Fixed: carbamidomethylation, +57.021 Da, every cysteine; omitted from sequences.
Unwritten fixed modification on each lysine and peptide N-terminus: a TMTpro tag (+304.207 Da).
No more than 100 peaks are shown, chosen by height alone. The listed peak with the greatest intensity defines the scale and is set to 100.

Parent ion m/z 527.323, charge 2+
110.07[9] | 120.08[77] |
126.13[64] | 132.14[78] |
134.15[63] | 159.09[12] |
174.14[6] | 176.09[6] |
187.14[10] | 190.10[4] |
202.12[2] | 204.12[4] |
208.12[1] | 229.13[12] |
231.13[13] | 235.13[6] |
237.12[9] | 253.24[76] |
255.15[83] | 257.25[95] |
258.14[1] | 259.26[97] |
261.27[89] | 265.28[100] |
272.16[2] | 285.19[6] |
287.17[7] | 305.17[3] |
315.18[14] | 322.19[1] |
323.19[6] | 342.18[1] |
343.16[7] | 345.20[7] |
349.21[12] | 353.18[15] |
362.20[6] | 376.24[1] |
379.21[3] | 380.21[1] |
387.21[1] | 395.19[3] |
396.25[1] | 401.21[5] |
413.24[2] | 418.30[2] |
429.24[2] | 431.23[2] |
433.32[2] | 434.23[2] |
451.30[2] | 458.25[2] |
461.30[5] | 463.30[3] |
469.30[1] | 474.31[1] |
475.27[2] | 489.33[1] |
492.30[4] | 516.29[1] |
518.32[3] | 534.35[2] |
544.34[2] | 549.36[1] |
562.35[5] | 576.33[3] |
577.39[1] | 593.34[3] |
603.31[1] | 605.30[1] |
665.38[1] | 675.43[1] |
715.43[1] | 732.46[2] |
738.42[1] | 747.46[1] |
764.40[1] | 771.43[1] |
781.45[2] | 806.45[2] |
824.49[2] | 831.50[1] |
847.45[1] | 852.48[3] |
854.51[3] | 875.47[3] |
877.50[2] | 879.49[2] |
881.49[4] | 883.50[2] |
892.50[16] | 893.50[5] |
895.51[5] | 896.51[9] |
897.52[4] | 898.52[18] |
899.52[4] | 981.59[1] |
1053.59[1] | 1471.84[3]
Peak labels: 322.19 [y(2)]; 379.21 [y(3)]; 492.30 [y(4)]; 593.34 [y(5)]; 461.30 [b(2)]; 562.35 [b(3)]; 675.43 [b(4)]; 732.46 [b(5)]; 475.27 [y(4)-NH3]; 544.34 [b(3)-H2O]; 433.32 [a(2)]; 534.35 [a(3)]; 518.32 [precursor-H2O^2]; 120.08 [imm(F)]; 126.13 [reporter]; 132.14 [reporter]; 134.15 [reporter]; 380.21 [y(3) iso1]
Top candidate: GVTLGFR - high, 90%
Modified residues: only the fixed ones
Calculated monoisotopic mass: 1052.6303 Da
Backbone bonds with an ion: 4 of 6
Stretches of unproven order: G1-V2, F6-R7

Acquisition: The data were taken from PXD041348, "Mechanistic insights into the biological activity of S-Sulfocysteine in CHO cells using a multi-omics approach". The biological source of the sample is Cricetulus griseus. Experimental condition: run type: fraction series; strain: CHO-K1 GS; material: cells; extract: tryptic peptides, high pH reversed-phase fraction; fraction: fraction 4. The digesting enzyme was trypsin. Mass spectrometer used: timsTOF Pro.